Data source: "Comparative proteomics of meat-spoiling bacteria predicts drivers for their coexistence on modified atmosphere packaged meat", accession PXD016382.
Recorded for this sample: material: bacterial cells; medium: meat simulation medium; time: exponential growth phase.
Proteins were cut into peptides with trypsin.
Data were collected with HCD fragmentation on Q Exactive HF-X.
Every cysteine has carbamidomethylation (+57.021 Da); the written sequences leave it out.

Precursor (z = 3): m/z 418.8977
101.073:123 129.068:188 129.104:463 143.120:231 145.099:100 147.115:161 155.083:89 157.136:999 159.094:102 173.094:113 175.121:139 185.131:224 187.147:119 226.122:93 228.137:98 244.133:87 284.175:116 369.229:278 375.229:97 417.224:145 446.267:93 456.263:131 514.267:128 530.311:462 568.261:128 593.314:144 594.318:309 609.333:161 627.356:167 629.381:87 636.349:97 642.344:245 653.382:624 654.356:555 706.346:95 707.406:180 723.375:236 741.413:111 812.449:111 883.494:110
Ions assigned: 147.115 y1+, 284.175 y2+, 456.263 y4+, 642.344 y5+, 741.413 y6+, 812.449 y7+, 883.494 y8+, 129.068 b2+, 514.267 b7+, 129.104 y1-H2O+, 101.073 a2+, 159.094 imm W
Peptide: AGATAAAVWTAHK
Confidence: 99%
Lower-ranked matches: nothing close
Intensity explained: 24%
Observed mass: 1253.671 Da
Order not fixed by the main ion series: A1-G2, A3-A5, T10-A11